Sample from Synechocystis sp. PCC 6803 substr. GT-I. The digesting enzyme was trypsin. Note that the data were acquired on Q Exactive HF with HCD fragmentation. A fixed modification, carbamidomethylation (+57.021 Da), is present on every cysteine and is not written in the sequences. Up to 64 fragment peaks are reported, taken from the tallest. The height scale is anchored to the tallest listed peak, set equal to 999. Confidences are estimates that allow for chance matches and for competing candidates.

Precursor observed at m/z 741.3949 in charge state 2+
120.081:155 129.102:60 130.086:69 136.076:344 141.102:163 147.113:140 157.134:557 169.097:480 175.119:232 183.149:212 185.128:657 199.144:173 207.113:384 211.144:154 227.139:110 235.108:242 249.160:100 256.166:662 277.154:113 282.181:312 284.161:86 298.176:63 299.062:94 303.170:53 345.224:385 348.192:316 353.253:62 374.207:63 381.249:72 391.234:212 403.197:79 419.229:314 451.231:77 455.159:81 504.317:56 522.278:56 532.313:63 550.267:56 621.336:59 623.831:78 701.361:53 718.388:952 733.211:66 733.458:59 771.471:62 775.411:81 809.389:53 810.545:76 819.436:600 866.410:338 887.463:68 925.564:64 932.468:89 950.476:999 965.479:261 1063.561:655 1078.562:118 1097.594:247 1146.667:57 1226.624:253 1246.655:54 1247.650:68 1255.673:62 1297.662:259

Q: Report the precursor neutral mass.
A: 1480.775 Da, where the mass equals 2 times (m/z − 1.00728).

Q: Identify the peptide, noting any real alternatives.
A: AIAYLMTPGIFER [99%]

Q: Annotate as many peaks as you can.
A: {"950.476": "y8", "718.388": "y6", "256.166": "b3", "185.128": "b2", "1063.561": "y9", "819.436": "y7", "157.134": "a2", "136.076": "imm(Y)", "348.192": "internal IAY", "419.229": "b4", "1297.662": "y11", "1226.624": "y10", "175.119": "y1", "120.081": "imm(F)", "277.154": "internal YL", "249.160": "internal YL-CO", "932.468": "y8-H2O", "451.231": "y3", "532.313": "b5", "621.336": "y5", "504.317": "a5", "701.361": "y6-NH3"}
Another precursor seems to contribute: SFPAIVGTADMMLK, 2+, precursor 740.88. Ions: y1 147.113, b2 235.108, y3 391.234, b4 403.197, y4 522.278, y7 809.389, y8 866.410, y9 965.479, y10 1078.562, y12 1246.655